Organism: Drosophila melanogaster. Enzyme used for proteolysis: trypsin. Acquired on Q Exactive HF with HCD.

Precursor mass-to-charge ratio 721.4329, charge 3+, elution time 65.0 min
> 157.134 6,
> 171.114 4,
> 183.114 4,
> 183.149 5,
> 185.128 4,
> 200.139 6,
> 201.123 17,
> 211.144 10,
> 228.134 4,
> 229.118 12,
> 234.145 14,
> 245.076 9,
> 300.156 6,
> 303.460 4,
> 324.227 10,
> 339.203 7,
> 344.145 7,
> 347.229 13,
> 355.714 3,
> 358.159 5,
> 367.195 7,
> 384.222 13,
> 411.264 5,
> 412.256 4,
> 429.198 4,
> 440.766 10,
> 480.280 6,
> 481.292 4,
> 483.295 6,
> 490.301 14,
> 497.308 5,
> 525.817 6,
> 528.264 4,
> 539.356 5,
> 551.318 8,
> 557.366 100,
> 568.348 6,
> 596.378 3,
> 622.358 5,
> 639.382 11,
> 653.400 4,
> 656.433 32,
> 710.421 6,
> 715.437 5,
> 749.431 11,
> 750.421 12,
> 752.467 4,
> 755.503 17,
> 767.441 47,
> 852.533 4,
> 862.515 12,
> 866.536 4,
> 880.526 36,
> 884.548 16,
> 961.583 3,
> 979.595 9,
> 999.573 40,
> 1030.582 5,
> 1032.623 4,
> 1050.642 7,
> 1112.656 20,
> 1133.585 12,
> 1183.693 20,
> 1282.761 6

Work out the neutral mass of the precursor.
2161.277 Da, obtained as 3 × (m/z − 1.00728).

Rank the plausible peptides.
QVGVLAAAGLVALDEVVPLLSK
ID confidence: 99%

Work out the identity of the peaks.
234.145 (y2); 347.229 (y3); 557.366 (y5); 656.433 (y6); 755.503 (y7); 884.548 (y8); 999.573 (y9); 1112.656 (y10); 1183.693 (y11); 1282.761 (y12); 228.134 (b2); 384.222 (b4); 497.308 (b5); 568.348 (b6); 639.382 (b7); 710.421 (b8); 767.441 (b9); 880.526 (b10); 979.595 (b11); 539.356 (y5-H2O); 866.536 (y8-H2O); 367.195 (b4-NH3); 480.280 (b5-NH3); 551.318 (b6-NH3); 622.358 (b7-NH3); 749.431 (b9-H2O); 750.421 (b9-NH3); 862.515 (b10-H2O); 961.583 (b11-H2O); 1032.623 (b12-H2O); 200.139 (a2); 852.533 (a10); 157.134 (internal-LA-CO); 171.114 (internal-GL); 183.114 (internal-LS-H2O); 183.149 (internal-PL-CO); 185.128 (internal-LA); 201.123 (internal-LS); 211.144 (internal-PL); 229.118 (internal-LD); 245.076 (internal-DE); 300.156 (internal-ALD); 324.227 (internal-PLL); 344.145 (internal-DEV); 358.159 (internal-LDE); 411.264 (internal-PLLS); 429.198 (internal-ALDE)

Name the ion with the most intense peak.
The ion observed at m/z 557.366 is y5. It represents the last 5 residues (PLLSK), charge 1+.

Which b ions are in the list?
b2, b4, b5, b6, b7, b8, b9, b10 and b11.

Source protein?
LD34157p (Dmel\CG10184, Q9VCK6), residues 246 to 267.